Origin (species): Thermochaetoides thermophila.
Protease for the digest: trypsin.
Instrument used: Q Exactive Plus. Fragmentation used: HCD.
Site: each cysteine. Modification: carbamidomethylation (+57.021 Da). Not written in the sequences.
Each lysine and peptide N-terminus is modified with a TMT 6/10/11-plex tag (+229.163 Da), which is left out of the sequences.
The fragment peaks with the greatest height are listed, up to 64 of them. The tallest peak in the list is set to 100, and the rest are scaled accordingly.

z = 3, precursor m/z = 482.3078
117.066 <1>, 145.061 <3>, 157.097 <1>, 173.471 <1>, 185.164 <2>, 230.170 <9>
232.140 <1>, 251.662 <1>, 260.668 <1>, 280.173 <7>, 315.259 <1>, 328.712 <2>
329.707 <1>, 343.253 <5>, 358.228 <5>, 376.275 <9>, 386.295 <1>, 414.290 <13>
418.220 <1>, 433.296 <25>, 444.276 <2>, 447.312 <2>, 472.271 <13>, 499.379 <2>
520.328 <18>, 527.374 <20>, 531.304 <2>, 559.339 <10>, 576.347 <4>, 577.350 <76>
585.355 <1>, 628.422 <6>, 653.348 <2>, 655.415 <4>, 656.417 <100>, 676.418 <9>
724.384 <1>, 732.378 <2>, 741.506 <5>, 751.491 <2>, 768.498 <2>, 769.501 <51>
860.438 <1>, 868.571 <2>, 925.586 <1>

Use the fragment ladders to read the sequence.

For precursor m/z 482.3078 and charge 3+: neutral mass 1443.902 Da.

y series, reading in from the C-terminus, initial value water plus a proton (19.018):
y1 376.275: +357.257 = K(+229.16)
y2 433.296: +57.021 = G
y3 520.328: +87.032 = S
y4 577.350: +57.022 = G
y5 676.418: +99.068 = V
Interval from the last y ion to the full peptide (MH+): 768.49 = a gap of unknown composition

b ladder (N-terminus first), start = proton (1.007):
b1 343.253: +342.246 = L/I with the terminal +229.16
b2 414.290: +71.037 = A
b3 527.374: +113.084 = L/I
b4 656.417: +129.043 = E
b5 769.501: +113.084 = L/I
b6 868.571: +99.070 = V
b7 925.586: +57.015 = G
Interval from the last b ion to the full peptide (MH+ less H2O): 501.31 = a gap of unknown composition

Spectrum assigned to LAIELVGSGK (calc. 1443.907 Da). Telling L from I takes more than these masses.

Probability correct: 99%
Fragment annotation: b(4) at 656.417, y(4) at 577.350, b(5) at 769.501, y(2) at 433.296, b(3) at 527.374, y(3) at 520.328, b(2) at 414.290, y(4)-H2O at 559.339, y(5) at 676.418, intact tag at 230.170, y(1) at 376.275, y(4)-H2O++ at 280.173, a(4) at 628.422, a(5) at 741.506, b(1) at 343.253, GS internal at 145.061, b(6) at 868.571, a(3) at 499.379, b(5)-H2O at 751.491, y(5)-H2O++ at 329.707, y(3)++ at 260.668, a(1) at 315.259, GS-CO internal at 117.066, VG internal at 157.097, a(2) at 386.295, b(7) at 925.586, y(3)-H2O++ at 251.662